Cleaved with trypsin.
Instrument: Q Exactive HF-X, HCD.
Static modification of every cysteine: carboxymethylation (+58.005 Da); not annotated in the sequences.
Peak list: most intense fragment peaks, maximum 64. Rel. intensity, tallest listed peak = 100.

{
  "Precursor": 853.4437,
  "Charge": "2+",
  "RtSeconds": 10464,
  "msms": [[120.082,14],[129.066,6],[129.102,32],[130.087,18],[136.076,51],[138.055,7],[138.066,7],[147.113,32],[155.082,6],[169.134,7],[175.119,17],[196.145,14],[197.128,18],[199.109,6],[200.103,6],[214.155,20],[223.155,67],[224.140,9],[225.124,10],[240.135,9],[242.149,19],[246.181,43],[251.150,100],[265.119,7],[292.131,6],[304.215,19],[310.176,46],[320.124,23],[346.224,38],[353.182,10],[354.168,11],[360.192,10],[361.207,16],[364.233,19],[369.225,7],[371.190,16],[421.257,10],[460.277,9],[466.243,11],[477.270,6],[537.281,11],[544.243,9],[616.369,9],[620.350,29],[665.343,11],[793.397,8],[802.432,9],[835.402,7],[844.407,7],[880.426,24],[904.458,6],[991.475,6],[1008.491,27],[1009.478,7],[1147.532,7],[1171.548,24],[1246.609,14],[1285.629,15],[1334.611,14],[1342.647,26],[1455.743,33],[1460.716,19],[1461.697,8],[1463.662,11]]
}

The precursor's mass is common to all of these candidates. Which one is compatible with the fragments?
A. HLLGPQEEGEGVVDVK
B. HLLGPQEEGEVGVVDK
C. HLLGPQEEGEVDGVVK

Answer: A

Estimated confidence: very strong, 99%
Fragment ions: 147.113 is y1, 246.181 is y2, 361.207 is y3, 460.277 is y4, 616.369 is y6, 802.432 is y8, 466.243 is y9²⁺, 1285.629 is y12, 1342.647 is y13, 1455.743 is y14, 251.150 is b2, 364.233 is b3, 421.257 is b4, 904.458 is b8, 1147.532 is b11, 1246.609 is b12, 1460.716 is b14, 129.102 is y1-H2O, 130.087 is y1-NH3, 1171.548 is y11-NH3, 346.224 is b3-H2O, 223.155 is a2, 155.082 is internal GP